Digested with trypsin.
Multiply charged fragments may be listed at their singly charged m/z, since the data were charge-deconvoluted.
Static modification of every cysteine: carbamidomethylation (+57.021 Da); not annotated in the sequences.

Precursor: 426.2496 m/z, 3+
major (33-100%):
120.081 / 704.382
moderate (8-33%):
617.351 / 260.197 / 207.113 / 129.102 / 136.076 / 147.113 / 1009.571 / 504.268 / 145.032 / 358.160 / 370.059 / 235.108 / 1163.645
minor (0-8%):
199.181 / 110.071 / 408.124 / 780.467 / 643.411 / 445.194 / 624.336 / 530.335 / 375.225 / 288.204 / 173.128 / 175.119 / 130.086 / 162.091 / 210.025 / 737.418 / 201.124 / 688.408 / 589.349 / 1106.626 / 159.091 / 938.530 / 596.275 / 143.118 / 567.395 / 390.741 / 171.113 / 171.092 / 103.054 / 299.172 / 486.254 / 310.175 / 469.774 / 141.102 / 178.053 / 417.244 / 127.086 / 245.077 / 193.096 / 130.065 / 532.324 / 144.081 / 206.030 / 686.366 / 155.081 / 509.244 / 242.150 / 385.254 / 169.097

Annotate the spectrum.
110.071 → immonium H
143.118 → a2
171.113 → b2
175.119 → y1
288.204 → y2
390.741 → y6²⁺
417.244 → y3
469.774 → y8²⁺
530.335 → y4
643.411 → y5
780.467 → y6
938.530 → y8
1009.571 → y9
1106.626 → y10
1163.645 → y11

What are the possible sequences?
LGPASAHLLELR
Conf.: 0.99
Other possibilities: none

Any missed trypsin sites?
Count: 0.

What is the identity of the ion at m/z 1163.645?
m/z 1163.645 is assigned as y11, that is, the last 11 residues (GPASAHLLELR), charge 1+.

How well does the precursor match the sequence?
Calculated m/z: 426.2506; error: -2.3 ppm.

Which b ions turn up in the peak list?
b2.